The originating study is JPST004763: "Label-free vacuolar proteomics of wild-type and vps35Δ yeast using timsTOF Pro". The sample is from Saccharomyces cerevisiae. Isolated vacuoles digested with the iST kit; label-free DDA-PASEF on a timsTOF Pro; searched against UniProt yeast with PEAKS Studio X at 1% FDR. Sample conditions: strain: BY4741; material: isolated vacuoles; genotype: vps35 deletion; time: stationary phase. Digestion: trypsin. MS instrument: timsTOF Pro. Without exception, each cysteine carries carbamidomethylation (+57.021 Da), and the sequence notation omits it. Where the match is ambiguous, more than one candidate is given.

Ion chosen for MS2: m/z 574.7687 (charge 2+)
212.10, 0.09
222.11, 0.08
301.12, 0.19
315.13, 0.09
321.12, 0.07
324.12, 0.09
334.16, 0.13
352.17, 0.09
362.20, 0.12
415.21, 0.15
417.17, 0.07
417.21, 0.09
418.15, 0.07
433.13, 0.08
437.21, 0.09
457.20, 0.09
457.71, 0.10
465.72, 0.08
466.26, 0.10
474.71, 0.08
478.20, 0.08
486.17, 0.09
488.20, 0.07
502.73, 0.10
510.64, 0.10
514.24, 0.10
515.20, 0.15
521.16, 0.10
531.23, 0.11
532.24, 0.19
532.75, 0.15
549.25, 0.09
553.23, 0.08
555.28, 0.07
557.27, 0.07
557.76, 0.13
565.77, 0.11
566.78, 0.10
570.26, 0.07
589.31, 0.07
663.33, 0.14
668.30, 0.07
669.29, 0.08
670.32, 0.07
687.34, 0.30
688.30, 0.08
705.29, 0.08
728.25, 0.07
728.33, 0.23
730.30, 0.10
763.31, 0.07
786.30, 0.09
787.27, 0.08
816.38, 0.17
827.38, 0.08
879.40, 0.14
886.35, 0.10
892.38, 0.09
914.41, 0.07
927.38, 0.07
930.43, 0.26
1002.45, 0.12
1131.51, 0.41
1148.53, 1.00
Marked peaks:
| m/z | ion |
|---|---|
| 362.20 | y3 +SQK |
| 687.34 | y6 +NPN |
| 816.38 | y7 +E |
| 930.43 | y8 +N |
| 465.72 | y8++ |
| 555.28 | y5-H2O |
| 670.32 | y6-NH3 |
| 457.20 | y8-NH3++ |
| 565.77 | p-H2O++ |
| 1148.53 | p |
Leading candidate: FANENPNSQK
Reliability: probable
Mods: none
Chemical formula: C48H73N15O18
Monoisotopic mass: 1147.5258 Da
Mass error: -2.6 ppm
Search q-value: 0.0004
Taxon: Saccharomyces cerevisiae
Precursor neutral mass: 1147.523 Da
Residues the ladder does not order: F1-A2, N5-N7, S8-K10